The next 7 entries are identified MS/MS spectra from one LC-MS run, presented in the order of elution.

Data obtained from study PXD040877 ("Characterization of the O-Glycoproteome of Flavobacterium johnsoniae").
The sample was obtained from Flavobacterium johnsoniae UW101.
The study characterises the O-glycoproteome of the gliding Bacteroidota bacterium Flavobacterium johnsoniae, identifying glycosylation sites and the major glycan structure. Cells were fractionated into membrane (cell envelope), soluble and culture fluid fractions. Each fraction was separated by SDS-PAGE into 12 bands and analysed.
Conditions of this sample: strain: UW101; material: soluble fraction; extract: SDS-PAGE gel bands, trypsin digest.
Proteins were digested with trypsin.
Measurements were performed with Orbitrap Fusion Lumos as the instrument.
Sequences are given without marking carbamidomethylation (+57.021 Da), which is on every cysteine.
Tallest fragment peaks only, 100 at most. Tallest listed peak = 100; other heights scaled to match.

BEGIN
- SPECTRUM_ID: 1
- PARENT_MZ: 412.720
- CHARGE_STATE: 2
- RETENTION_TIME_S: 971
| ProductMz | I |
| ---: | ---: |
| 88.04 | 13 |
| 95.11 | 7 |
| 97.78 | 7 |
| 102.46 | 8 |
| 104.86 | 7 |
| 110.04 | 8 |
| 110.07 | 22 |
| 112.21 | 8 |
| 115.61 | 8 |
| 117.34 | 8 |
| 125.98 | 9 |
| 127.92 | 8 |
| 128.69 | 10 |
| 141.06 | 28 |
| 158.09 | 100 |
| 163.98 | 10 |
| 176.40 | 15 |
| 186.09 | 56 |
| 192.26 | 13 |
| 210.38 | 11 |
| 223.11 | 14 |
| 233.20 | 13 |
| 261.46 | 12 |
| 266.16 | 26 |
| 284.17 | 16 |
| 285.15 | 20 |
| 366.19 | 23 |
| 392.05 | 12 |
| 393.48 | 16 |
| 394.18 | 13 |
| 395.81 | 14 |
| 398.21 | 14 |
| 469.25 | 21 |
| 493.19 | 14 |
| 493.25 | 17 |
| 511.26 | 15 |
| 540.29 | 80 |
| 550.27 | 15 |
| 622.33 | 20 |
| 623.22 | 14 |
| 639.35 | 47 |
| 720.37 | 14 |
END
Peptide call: NAVAANHK
ID confidence: 99%
Theoretical neutral mass: 823.4300 Da | Matched intensity: 54% | Protein's organism: Flavobacterium johnsoniae | Precursor neutral mass: 823.425 Da | Order not shown by the fragments: N1-A2, H7-K8
Ions assigned:
110.07 → imm(H)
158.09 → a2
186.09 → b2
266.16 → y2-H2O
284.17 → y2
285.15 → b3
394.18 → internal AANH
398.21 → y3
469.25 → y4
540.29 → y5
622.33 → y6-NH3
639.35 → y6

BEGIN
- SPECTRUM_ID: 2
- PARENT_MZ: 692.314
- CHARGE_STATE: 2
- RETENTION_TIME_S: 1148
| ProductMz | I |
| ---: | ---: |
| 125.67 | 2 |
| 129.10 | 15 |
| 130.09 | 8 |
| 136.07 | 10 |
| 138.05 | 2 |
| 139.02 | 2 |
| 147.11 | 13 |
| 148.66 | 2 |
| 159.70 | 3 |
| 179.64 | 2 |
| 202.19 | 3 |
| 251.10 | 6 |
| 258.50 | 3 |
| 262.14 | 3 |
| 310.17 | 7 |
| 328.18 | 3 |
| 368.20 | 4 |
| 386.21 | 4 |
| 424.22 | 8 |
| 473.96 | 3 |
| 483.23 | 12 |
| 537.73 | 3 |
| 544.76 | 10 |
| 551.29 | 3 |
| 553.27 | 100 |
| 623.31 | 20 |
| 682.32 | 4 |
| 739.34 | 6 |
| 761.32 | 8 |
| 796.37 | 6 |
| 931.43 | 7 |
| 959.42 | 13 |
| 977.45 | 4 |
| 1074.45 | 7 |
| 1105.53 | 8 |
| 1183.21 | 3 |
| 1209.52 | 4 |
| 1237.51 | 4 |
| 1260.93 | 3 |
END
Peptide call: YDPNRDAQGGYK
ID confidence: 90%
Theoretical neutral mass: 1382.6215 Da | Matched intensity: 76% | Protein's organism: Flavobacterium johnsoniae | Precursor neutral mass: 1382.613 Da | Order not shown by the fragments: Y1-D2, P3-D6, A7-Q8
Ions assigned:
129.10 → y1-H2O
130.09 → y1-NH3
136.07 → imm(Y)
147.11 → y1
251.10 → a2
310.17 → y2
368.20 → internal PNR
424.22 → y4
483.23 → internal DPNR
537.73 → b10^2
544.76 → y10-NH3^2
553.27 → y10^2
623.31 → y6
682.32 → internal PNRDAQ
761.32 → b6
1074.45 → b10
1105.53 → y10
1209.52 → a11
1237.51 → b11

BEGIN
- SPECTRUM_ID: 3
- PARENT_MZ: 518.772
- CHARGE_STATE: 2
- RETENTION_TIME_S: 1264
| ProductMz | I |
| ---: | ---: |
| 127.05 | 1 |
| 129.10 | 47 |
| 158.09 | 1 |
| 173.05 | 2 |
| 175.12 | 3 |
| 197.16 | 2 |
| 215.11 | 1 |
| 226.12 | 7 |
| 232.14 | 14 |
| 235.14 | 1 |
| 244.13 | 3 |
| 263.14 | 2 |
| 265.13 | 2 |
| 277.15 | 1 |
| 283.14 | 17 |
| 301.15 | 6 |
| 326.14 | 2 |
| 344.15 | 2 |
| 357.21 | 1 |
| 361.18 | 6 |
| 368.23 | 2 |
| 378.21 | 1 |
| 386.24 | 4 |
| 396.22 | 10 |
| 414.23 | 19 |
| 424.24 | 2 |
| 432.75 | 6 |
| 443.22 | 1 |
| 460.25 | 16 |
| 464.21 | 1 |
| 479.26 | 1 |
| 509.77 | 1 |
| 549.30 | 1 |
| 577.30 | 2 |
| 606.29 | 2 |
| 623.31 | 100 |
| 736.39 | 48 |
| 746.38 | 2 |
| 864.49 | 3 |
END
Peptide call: GDKIYVEGR
ID confidence: 99%
Theoretical neutral mass: 1035.5349 Da | Matched intensity: 80% | Protein's organism: Flavobacterium johnsoniae | Precursor neutral mass: 1035.529 Da | Order not shown by the fragments: G1-D2
Ions assigned:
158.09 → y1-NH3
173.05 → b2
175.12 → y1
215.11 → y2-NH3
232.14 → y2
235.14 → internal YV-CO
244.13 → internal DK
263.14 → internal YV
277.15 → internal IY
283.14 → b3-H2O
301.15 → b3
344.15 → y3-NH3
357.21 → internal DKI
361.18 → y3
386.24 → a4
396.22 → b4-H2O
414.23 → b4
424.24 → y7-NH3^2
432.75 → y7^2
443.22 → y4-NH3
460.25 → y4
509.77 → precursor-H2O^2
549.30 → a5
577.30 → b5
606.29 → y5-NH3
623.31 → y5
736.39 → y6
864.49 → y7

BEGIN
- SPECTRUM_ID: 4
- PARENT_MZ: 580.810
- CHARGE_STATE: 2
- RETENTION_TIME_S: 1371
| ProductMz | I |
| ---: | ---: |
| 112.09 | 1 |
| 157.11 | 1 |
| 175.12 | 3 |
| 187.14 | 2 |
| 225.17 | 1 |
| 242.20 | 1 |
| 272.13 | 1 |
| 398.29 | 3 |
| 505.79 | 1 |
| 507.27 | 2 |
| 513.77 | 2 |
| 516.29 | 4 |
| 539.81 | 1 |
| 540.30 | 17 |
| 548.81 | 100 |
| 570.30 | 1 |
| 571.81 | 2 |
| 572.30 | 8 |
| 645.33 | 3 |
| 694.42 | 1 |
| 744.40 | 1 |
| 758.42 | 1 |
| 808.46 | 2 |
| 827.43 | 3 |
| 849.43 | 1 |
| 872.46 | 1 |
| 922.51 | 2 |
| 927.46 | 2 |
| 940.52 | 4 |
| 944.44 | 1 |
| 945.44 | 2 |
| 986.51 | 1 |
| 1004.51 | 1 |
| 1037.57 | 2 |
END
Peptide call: RLM[+15.9949]VEINNR
ID confidence: 99%
Theoretical neutral mass: 1159.6132 Da | Matched intensity: 79% | Protein's organism: Flavobacterium johnsoniae | Precursor neutral mass: 1159.605 Da | Order not shown by the fragments: L2-M3
Ions assigned:
112.09 → imm(R-NH3)
157.11 → y1-H2O
175.12 → y1
242.20 → a2
272.13 → y2-NH3
516.29 → b4
548.81 → precursor-CH4SO^2
571.81 → precursor-H2O^2
572.30 → precursor-NH3^2
645.33 → b5
694.42 → b6-CH4SO
744.40 → y6
758.42 → b6
808.46 → b7-CH4SO
827.43 → y7-CH4SO
872.46 → b7
922.51 → b8-CH4SO
940.52 → y8-CH4SO
986.51 → b8
1004.51 → y8

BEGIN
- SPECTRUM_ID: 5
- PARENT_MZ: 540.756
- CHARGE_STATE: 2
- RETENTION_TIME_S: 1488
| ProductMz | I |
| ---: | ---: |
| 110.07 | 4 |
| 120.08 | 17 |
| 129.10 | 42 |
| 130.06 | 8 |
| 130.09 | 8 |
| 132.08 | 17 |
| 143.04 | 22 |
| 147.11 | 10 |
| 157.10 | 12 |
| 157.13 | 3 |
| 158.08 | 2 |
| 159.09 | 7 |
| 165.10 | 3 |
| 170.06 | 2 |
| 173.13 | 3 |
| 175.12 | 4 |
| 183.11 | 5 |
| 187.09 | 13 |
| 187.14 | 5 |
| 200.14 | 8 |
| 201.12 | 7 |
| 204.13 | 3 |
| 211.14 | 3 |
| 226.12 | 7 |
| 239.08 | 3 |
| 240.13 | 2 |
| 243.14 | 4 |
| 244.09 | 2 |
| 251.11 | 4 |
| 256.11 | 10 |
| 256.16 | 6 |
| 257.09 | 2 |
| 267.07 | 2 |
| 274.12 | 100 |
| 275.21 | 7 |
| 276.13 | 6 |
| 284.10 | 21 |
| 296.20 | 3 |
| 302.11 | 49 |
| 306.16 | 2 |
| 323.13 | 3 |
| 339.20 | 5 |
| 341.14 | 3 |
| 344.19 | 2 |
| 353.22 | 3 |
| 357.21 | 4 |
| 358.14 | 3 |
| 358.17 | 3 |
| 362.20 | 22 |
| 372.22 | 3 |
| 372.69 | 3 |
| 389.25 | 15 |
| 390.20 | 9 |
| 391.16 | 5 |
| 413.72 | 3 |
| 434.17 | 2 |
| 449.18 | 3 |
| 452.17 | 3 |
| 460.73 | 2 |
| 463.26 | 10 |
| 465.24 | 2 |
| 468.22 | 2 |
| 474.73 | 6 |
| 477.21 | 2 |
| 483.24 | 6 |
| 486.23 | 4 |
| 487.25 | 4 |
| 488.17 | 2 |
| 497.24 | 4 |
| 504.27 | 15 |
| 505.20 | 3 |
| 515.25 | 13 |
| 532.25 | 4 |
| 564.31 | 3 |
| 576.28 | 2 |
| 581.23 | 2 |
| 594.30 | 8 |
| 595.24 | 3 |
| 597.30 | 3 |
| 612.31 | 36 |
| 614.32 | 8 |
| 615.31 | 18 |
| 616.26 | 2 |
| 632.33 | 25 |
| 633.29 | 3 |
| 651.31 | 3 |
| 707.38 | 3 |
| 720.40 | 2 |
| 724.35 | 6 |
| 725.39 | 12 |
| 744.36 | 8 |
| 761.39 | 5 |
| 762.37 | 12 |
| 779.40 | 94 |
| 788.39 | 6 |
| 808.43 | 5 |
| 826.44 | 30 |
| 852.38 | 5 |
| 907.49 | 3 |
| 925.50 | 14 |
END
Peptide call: DWFQDNKK
ID confidence: 99%
Theoretical neutral mass: 1079.5036 Da | Matched intensity: 56% | Protein's organism: Flavobacterium johnsoniae | Precursor neutral mass: 1079.497 Da | Order not shown by the fragments: none
Ions assigned:
120.08 → imm(F)
129.10 → y1-H2O
130.09 → y1-NH3
147.11 → y1
159.09 → imm(W)
243.14 → internal NK
244.09 → internal QD
274.12 → a2
275.21 → y2
276.13 → internal FQ
284.10 → b2-H2O
302.11 → b2
358.14 → internal QDN
358.17 → internal DNK
372.22 → y3-NH3
389.25 → y3
390.20 → y6^2
391.16 → internal FQD
449.18 → b3
474.73 → y7-NH3^2
483.24 → y7^2
486.23 → internal QDNK
487.25 → y4-NH3
504.27 → y4
505.20 → internal FQDN
532.25 → precursor-NH3^2
614.32 → y5-H2O
615.31 → y5-NH3
632.33 → y5
761.39 → y6-H2O
762.37 → y6-NH3
779.40 → y6

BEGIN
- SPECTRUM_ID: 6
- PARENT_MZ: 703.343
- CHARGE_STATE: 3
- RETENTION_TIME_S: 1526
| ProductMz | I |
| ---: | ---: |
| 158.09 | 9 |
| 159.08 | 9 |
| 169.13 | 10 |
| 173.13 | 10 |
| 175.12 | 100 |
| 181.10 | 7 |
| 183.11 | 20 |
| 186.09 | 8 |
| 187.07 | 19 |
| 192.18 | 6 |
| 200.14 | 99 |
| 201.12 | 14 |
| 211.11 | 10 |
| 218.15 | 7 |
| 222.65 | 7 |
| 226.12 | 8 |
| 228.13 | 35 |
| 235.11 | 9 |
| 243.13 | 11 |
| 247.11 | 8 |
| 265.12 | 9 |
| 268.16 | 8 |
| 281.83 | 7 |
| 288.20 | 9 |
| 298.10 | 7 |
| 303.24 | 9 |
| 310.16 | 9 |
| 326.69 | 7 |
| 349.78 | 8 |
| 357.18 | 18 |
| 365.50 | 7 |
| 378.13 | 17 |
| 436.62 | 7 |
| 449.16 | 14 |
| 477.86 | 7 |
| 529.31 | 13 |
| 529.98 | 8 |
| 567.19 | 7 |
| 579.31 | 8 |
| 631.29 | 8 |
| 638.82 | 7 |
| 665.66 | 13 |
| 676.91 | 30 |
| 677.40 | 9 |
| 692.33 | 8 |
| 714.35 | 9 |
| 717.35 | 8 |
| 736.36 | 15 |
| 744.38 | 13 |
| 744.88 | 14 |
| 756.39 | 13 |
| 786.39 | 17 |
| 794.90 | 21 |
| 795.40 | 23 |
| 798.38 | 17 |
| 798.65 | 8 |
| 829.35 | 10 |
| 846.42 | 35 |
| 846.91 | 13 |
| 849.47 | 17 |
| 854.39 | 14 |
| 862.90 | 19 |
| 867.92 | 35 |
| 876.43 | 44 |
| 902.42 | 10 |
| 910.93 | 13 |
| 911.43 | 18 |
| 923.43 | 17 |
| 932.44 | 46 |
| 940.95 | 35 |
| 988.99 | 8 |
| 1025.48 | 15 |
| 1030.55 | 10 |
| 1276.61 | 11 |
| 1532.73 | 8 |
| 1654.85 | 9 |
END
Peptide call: NLEYTSENRNWQEIRR
ID confidence: 90%
Theoretical neutral mass: 2107.0195 Da | Matched intensity: 45% | Protein's organism: Flavobacterium johnsoniae | Precursor neutral mass: 2107.007 Da | Order not shown by the fragments: N1-L2, S6-N8, R9-E13, I14-R15
Ions assigned:
158.09 → y1-NH3
175.12 → y1
200.14 → a2
211.11 → b2-NH3
222.65 → y3^2
228.13 → b2
243.13 → internal LE
247.11 → internal YT-H2O
265.12 → internal YT
357.18 → b3
579.31 → y8^2
744.38 → y11^2
744.88 → y11^2 isotope
794.90 → y12^2
795.40 → y12^2 isotope
867.92 → y13-NH3^2
876.43 → y13^2
932.44 → y14-NH3^2
940.95 → y14^2

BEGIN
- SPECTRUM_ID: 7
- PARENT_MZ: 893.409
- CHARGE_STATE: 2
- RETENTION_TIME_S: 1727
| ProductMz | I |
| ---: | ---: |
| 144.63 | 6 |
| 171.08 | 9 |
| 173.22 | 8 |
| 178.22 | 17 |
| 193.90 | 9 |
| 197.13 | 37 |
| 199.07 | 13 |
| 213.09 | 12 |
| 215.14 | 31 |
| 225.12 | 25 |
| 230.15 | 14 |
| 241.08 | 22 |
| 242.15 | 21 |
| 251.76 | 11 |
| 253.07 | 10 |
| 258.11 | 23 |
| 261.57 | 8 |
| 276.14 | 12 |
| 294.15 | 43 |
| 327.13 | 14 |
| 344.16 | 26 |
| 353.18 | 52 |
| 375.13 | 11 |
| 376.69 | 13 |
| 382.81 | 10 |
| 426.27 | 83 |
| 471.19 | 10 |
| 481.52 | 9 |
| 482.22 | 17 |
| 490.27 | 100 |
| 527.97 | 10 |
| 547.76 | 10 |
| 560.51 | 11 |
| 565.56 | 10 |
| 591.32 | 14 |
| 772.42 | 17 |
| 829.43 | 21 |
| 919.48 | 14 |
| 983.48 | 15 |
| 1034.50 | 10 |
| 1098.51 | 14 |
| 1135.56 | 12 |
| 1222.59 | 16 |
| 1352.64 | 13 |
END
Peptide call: ELQESTDFGSTTPVM[+15.9949]K
ID confidence: 90%
Theoretical neutral mass: 1784.8138 Da | Matched intensity: 58% | Protein's organism: Flavobacterium johnsoniae | Precursor neutral mass: 1784.803 Da | Order not shown by the fragments: E1-T6, F8-T11, P13-V14, M15-K16
Ions assigned:
215.14 → a2
225.12 → b2-H2O
230.15 → y2-CH4SO
276.14 → y2-H2O
294.15 → y2
344.16 → internal PVM[+15.9949]
353.18 → b3-H2O
426.27 → y4-CH4SO
482.22 → b4-H2O
490.27 → y4
591.32 → y5
772.42 → y8-CH4SO
919.48 → y9-CH4SO
983.48 → y9
1098.51 → y10
1135.56 → y11-CH4SO
1222.59 → y12-CH4SO